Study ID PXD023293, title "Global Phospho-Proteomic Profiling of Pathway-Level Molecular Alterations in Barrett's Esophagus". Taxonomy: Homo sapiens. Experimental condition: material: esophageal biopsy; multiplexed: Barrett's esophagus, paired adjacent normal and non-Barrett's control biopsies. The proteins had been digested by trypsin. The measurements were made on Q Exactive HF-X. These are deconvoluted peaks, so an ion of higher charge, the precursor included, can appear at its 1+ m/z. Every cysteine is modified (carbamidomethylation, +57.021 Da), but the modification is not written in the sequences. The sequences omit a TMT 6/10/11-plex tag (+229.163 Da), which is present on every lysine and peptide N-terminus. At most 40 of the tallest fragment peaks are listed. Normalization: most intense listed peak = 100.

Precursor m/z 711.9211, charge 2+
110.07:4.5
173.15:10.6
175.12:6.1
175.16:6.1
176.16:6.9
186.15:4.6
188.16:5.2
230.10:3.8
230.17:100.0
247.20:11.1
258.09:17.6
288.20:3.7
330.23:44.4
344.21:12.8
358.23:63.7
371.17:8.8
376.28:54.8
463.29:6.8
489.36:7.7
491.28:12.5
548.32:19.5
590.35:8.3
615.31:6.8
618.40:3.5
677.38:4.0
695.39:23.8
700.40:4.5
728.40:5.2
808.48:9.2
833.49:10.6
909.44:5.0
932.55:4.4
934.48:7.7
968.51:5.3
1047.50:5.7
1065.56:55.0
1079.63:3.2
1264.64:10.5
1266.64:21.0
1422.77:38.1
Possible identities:
1. NFVSQELK	0.99
Mods: only the fixed ones
Formula: C59[13C]8H109N13[15N]2O18
Calculated monoisotopic mass: 1421.8284 Da
Mass error: -0.5 ppm
Cleavages seen: 7 of 7
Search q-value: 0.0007
Organism: Homo sapiens
Measured neutral mass: 1421.828 Da
Order not shown by the fragments: none
Assignments: 376.28 -> y1, 489.36 -> y2, 618.40 -> y3, 833.49 -> y5, 932.55 -> y6, 1079.63 -> y7, 344.21 -> b1, 491.28 -> b2, 590.35 -> b3, 677.38 -> b4, 934.48 -> b6, 463.29 -> a2, 230.17 -> cleaved tag